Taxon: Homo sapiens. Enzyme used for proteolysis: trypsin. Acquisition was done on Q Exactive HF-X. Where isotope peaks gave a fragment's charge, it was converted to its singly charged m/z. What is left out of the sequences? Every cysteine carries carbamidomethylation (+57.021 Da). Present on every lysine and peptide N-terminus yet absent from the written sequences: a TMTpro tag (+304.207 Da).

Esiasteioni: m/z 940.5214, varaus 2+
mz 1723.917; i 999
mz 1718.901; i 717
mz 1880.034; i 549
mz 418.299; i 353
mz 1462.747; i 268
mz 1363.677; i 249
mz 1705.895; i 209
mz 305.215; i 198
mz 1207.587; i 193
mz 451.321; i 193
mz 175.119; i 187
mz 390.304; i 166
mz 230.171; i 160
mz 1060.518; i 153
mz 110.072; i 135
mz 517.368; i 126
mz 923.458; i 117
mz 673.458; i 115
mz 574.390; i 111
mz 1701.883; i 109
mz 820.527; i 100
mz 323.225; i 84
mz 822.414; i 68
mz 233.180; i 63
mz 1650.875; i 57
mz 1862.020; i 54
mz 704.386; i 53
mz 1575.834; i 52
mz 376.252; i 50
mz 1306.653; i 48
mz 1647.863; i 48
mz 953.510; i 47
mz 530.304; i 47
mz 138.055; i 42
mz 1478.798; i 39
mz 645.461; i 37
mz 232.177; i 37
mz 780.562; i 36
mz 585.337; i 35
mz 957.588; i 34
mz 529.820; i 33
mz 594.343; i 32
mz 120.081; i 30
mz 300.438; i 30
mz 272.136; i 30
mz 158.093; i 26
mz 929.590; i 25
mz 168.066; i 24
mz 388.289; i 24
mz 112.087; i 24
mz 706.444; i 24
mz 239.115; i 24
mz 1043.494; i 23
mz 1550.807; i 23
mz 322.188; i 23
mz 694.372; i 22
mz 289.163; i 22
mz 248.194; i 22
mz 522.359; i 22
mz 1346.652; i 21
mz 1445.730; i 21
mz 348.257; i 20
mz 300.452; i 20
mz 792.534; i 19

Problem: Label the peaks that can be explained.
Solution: 175.119 = y1 +R, 289.163 = y2 +N, 530.304 = y5 +GAL, 822.414 = y7 +EY, 923.458 = y8 +T, 1060.518 = y9 +H, 1207.587 = y10 +F, 1306.653 = y11 +V, 1363.677 = y12 +G, 1462.747 = y13 +V, 418.299 = b1 +L, 517.368 = b2 +V, 574.390 = b3 +G, 673.458 = b4 +V, 820.527 = b5 +F, 957.588 = b6 +H, 529.820 = b7^2+ +T, 594.343 = b8^2+ +E, 704.386 = b10^2+ +YG, 1478.798 = b11 +A, 158.093 = y1-NH3, 272.136 = y2-NH3, 1043.494 = y9-NH3, 1346.652 = y12-NH3, 1445.730 = y13-NH3, 585.337 = b8-H2O^2+, 390.304 = a1, 645.461 = a4, 792.534 = a5, 929.590 = a6, 1880.034 = p, 239.115 = int(HT), 110.072 = imm H, 112.087 = imm R-NH3, 120.081 = imm F, 305.215 = tag ion

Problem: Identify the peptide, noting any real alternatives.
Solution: LVGVFHTEYGALNR
Chance of being right: 0.99

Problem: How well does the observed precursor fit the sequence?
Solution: Taking 940.5211 as the calculated m/z, the error equals +0.3 ppm.

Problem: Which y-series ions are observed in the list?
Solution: y1, y2, y5, y7, y8, y9, y10, y11, y12 and y13.